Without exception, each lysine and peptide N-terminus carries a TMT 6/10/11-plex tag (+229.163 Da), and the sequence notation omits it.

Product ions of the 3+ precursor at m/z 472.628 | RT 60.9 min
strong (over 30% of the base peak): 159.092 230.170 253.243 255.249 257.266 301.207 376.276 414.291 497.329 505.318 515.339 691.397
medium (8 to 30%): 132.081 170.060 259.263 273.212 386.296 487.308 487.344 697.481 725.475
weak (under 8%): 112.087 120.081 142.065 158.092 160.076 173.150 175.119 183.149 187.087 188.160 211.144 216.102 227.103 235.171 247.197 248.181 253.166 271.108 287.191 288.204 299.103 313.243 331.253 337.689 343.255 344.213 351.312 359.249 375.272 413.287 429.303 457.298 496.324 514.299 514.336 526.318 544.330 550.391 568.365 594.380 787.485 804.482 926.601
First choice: ALTPIWEK (near certain)
Modifications: only the fixed ones
Molecular formula: C62[13C]8H112N12[15N]2O16
Theoretical neutral mass: 1414.8590 Da
Bonds covered: 7 of 7
Source protein: protein disulfide-isomerase (KIW84_020884, A0A9D4Y8K6)
Protein positions: 64-71
Organism: Pisum sativum
Measured neutral mass: 1414.862 Da
Fragment annotation: imm W 159.092; PI-28 internal 183.149; PI internal 211.144; tag ion 230.170; y2(2+) 253.166; a1 273.212; b1 301.207; y3-17(2+) 337.689; y1-17 359.249; y1 376.276; a2 386.296; b2 414.291; y2-18 487.308; a3 487.344; b3-18 497.329; y2 505.318; b3 515.339; b4-18 594.380; y3 691.397; a5 697.481; b5 725.475; y4 804.482

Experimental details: The sample material stems from Lathyrus oleraceus subsp. oleraceus. Recorded for this sample: material: seed protein isolate. Digest: trypsin. The mass spectrometer used for acquisition was Q Exactive.